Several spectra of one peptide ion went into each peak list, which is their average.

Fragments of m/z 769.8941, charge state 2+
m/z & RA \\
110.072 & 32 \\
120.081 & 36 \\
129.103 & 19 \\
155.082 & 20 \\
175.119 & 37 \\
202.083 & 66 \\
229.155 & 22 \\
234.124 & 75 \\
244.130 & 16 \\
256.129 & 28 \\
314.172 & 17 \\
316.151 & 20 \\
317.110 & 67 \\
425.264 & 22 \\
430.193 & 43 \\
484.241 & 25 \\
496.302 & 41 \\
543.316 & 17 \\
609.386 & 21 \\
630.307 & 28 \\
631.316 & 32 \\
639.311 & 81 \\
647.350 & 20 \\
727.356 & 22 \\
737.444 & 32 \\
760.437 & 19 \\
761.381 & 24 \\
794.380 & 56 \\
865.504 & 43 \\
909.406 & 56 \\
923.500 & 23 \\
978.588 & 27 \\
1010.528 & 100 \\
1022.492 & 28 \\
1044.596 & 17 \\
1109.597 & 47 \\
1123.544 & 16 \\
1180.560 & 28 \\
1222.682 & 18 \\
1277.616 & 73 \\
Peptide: NSDLVSYITRQDK (confidence 99%)
Calculated monoisotopic mass: 1537.7736 Da
Explained intensity: 34%
Order not fixed by the main ion series: N1-S2, T9-K13
Peak annotations: 129.103 y1-H2O, 202.083 b2, 244.130 y2-H2O, 316.151 int. SDL, 317.110 b3, 430.193 b4, 647.350 y5, 760.437 y6, 761.381 parent-NH3++, 923.500 y7, 1010.528 y8, 1109.597 y9, 1222.682 y10

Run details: The biological material was derived from Escherichia coli. The fragmentation method was HCD.